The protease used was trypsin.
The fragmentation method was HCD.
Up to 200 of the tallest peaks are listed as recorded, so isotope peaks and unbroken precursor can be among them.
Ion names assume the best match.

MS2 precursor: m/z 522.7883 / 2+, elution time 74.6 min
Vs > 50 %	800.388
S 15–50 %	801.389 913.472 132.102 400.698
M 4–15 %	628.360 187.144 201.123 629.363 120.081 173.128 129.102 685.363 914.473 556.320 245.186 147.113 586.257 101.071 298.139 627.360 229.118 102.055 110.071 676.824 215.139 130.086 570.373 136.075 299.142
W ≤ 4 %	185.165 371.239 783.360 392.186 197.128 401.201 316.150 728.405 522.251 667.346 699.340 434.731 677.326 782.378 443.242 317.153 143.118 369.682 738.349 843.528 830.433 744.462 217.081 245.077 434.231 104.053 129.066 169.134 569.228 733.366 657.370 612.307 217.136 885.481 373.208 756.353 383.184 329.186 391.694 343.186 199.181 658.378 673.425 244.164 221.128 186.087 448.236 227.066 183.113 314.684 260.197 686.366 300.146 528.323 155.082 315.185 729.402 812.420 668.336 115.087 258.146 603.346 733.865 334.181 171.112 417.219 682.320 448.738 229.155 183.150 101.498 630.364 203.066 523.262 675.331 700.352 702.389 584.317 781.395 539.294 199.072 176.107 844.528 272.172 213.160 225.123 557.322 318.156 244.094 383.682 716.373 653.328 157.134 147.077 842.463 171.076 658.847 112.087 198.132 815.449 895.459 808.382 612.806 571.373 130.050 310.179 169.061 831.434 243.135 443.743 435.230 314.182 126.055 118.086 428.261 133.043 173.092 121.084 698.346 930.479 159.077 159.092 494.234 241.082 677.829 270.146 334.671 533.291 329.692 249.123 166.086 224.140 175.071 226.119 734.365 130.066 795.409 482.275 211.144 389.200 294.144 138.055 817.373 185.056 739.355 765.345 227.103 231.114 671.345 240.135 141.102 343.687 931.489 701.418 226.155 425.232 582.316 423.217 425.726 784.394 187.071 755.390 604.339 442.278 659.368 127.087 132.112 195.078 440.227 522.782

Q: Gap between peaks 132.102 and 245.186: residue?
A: The separation is 113.084, consistent with leucine or isoleucine (L/I) at residue mass 113.084.

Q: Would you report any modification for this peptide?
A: No, there is none to report.

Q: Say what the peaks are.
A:
  132.102 y1
  245.186 y2
  830.433 y7
  215.139 b2
  371.239 b3
  428.261 b4
  556.320 b5
  685.363 b6
  343.186 b6^2+
  800.388 b7
  400.698 b7^2+
  913.472 b8
  812.420 y7-18
  197.128 b2-18
  539.294 b5-17
  667.346 b6-18
  668.336 b6-17
  334.181 b6-18^2+
  334.671 b6-17^2+
  782.378 b7-18
  783.360 b7-17
  391.694 b7-18^2+
  392.186 b7-17^2+
  895.459 b8-18
  448.236 b8-18^2+
  187.144 a2
  528.323 a5
  657.370 a6
  885.481 a8
  186.087 GQ internal
  201.123 DL-28 internal
  217.081 ED-28 internal
  227.066 ED-18 internal
  229.118 DL internal
  245.077 ED internal
  101.071 imm. Q
  102.055 imm. E
  112.087 imm. R-17
  198.132 b2-18 isotope
  343.687 b6^2+ isotope
  401.201 b7^2+ isotope
  448.738 b8-18^2+ isotope
  557.322 b5 isotope
  686.366 b6 isotope
  801.389 b7 isotope
  831.434 y7 isotope
  914.473 b8 isotope

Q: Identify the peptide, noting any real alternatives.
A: TLRGQEDLI [99%]

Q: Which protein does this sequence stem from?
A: Isoform 3 of Disks large homolog 2 (DLG2, Q15700-3), residues 537 to 545 (other genes whose proteins hold it: 1).